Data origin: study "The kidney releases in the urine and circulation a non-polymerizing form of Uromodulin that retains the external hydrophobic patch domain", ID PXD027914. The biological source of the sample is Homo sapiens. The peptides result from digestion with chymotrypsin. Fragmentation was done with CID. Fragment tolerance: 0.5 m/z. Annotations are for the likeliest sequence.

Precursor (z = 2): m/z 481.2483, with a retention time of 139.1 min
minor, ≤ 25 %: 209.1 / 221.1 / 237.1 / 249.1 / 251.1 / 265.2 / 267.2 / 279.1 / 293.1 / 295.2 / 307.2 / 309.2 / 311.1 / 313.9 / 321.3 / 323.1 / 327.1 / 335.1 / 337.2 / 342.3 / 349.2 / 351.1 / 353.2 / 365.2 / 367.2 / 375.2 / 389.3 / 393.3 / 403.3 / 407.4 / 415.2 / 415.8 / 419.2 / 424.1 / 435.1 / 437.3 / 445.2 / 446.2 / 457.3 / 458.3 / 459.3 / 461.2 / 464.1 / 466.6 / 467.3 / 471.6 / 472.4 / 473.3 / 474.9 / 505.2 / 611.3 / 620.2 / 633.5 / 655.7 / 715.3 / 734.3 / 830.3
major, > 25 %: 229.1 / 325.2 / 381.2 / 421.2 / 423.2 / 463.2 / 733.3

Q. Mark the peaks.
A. [(733.3, "y(6) or b(6)"), (229.1, "y(2)"), (325.2, "y(3)-17"), (472.4, "precursor-18(2+)"), (620.2, "b(5)"), (342.3, "y(3)"), (505.2, "b(4)"), (457.3, "y(4)")]

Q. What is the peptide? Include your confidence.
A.
  LDFEDLPL: 85%
  DIEFDIPI: 15%

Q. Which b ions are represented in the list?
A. b4 and b5.

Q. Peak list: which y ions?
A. y2, y3 and y4.

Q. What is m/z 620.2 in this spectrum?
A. That peak, m/z 620.2, is b(5): the first 5 residues (LDFED), charge 1+.

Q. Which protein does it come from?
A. Lysophospholipase D GDPD3 (GDPD3, Q7L5L3), residues 103 to 110.